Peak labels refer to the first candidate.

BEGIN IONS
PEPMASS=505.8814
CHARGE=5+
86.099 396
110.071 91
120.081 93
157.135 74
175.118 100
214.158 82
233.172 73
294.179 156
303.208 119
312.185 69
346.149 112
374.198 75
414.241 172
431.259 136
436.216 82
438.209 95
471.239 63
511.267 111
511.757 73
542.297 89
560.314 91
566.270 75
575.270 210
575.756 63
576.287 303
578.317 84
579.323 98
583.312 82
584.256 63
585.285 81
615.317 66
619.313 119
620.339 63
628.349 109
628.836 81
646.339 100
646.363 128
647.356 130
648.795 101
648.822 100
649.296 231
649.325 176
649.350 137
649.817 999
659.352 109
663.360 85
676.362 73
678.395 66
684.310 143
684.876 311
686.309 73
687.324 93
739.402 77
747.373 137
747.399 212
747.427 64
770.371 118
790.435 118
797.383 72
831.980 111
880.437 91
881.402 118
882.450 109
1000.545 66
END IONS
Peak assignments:
y(3) 303.208
y(4) 431.259
y(6) 646.363
y(7) 747.399
y(7)++ 374.198
b(6) 579.323
b(13)++ 684.876
y(4)-NH3 414.241
y(5)-NH3 542.297
y(6)-H2O 628.349
b(12)-H2O++ 619.313
a(2) 157.135
a(3) 214.158
L/I immonium 86.099
H immonium 110.071
Matches:
* ALGTHVIHSTHTLPLTVTSQQGVK (90%)
Elemental formula: C111H185N33O34 | Calculated mass: 2524.3762 Da | Intensity explained: 27% | Cleavages seen: 6 of 23 | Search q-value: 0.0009 | Source protein: Latent-transforming growth factor beta-binding protein 1 (LTBP1, Q14766) | Residues: 452-475 | Protein's organism: Homo sapiens | Precursor neutral mass: 2524.371 Da | Order not shown by the fragments: A1-V6, I7-L13, P14-V17, S19-Q20, G22-K24

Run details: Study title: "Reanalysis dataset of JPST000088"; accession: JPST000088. Source organism: Homo sapiens. Protease used: trypsin. The instrument used was TripleTOF 5600.